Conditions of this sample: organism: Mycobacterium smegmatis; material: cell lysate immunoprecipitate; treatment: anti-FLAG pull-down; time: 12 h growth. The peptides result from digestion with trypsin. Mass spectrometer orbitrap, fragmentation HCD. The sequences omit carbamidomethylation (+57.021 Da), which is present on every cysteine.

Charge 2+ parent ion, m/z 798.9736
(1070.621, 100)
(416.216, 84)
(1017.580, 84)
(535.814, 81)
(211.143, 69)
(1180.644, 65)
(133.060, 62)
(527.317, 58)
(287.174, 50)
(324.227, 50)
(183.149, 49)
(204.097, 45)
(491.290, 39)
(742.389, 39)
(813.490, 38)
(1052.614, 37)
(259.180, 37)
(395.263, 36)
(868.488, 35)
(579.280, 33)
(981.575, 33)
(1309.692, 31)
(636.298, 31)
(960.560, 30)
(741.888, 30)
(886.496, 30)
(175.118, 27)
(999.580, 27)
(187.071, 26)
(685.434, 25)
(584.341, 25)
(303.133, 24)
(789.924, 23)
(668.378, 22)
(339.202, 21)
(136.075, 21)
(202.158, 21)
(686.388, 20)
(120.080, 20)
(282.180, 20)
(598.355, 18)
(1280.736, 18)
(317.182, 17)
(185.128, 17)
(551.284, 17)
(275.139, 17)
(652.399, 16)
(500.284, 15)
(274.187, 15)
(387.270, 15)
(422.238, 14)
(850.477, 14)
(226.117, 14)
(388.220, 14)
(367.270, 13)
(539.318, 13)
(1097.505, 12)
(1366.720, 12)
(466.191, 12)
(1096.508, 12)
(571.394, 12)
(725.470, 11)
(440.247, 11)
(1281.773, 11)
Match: FPQLTVLSIAPLLAN, 99%
PTMs: none | Chemical formula: C76H125N17O20 | Calculated mass: 1595.9287 Da | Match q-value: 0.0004 | Measured neutral mass: 1595.933 Da | Cleavage: one end was not made by the enzyme | Order not fixed by the main ion series: F1-V6, L7-S8, P11-L12
Marked peaks:
mz,ion
133.060,y1+
204.097,y2+
317.182,y3+
527.317,y5+
598.355,y6+
686.388,b6+
886.496,b8+
999.580,b9+
1070.621,b10+
187.071,y2-NH3+
668.378,b6-H2O+
868.488,b8-H2O+
981.575,b9-H2O+
1052.614,b10-H2O+
282.180,IAP internal
324.227,PLL internal
339.202,PQL internal
395.263,IAPL internal
440.247,PQLT internal
539.318,PQLTV internal
652.399,PQLTVL internal
120.080,immonium F